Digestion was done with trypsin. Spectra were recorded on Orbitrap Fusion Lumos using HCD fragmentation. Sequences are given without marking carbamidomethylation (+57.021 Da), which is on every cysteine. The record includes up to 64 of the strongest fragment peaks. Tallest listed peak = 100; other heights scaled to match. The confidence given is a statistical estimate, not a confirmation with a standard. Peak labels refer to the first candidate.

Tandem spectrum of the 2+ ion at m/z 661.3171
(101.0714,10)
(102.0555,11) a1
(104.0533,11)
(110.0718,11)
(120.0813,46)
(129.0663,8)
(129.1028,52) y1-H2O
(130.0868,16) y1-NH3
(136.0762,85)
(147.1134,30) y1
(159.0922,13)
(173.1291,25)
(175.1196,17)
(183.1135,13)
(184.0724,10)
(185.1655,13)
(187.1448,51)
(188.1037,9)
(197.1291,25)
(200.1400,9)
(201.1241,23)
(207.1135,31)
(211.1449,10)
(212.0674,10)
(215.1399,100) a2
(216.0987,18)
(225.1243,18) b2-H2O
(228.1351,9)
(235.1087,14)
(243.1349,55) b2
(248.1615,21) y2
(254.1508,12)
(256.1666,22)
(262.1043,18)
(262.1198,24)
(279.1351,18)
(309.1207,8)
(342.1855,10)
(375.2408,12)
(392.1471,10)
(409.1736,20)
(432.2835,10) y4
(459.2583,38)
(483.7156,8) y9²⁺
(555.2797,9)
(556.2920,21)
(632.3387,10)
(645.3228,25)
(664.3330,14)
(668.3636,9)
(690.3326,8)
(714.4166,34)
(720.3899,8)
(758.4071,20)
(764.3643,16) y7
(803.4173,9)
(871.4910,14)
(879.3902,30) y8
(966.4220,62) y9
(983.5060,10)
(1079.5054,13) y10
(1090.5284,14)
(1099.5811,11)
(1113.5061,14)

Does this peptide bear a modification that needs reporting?
Yes, specifically deamidation on N5.

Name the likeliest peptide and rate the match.
ELISN(deam)GCDAITK
Probability: 99%

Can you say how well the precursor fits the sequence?
A theoretical m/z of 661.3188 puts the error at -2.6 ppm.